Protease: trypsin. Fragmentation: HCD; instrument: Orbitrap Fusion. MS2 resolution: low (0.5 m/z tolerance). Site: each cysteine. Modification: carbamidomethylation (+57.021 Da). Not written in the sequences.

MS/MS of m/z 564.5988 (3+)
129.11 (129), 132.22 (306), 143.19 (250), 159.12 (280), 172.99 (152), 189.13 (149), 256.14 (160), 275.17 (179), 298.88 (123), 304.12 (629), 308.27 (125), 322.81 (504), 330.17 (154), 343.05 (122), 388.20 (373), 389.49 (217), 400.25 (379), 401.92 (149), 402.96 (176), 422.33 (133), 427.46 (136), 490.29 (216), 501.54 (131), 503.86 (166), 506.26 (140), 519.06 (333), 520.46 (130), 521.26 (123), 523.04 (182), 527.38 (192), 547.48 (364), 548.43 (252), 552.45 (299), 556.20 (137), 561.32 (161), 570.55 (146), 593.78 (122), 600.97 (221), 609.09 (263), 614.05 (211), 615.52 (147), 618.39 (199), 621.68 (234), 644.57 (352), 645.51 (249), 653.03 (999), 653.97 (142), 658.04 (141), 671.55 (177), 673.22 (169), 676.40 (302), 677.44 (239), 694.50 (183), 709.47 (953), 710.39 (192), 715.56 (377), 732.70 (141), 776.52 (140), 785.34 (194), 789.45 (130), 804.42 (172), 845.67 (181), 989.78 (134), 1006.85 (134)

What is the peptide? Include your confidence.
NCLSNWLKDAADER 0.99

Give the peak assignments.
159.12: Imm-W
275.17: b2
304.12: y2
388.20: b3
402.96: y7^2+
490.29: y4
552.45: y9^2+
561.32: y5
653.03: y11^2+
676.40: y6
709.47: y12^2+
789.45: y13^2+
804.42: y7

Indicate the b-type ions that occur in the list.
b2 and b3.

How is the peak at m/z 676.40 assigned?
The signal at m/z 676.40 is annotated y6: the last 6 residues (DAADER), charge 1+.

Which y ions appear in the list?
y2, y4, y5, y6, y7, y9, y11, y12 and y13.

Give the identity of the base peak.
The ion y11^2+ accounts for m/z 653.03: the last 11 residues (SNWLKDAADER), charge 2+.